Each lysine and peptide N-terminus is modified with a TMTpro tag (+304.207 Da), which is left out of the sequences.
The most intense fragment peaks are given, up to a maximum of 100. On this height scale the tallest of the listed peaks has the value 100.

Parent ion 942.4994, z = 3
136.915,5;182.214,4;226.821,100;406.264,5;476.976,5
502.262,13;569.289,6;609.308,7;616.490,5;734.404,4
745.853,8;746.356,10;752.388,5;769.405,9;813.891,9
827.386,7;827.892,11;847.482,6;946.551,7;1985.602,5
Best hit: AEYTPHVDTGDYIIVLN[Ammonia-loss]ADK
Confidence: low
Close rivals: none
Neutral mass: 2824.476 Da
Fragment assignments:
734.404	y4+
847.482	y5+
946.551	y6+
769.405	b4+
502.262	b6++
609.308	b8++
745.853	b11++
827.386	b12++
746.356	b11++ M+1
827.892	b12++ M+1

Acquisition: The protease here was trypsin. The instrument in this experiment was Orbitrap Fusion Lumos.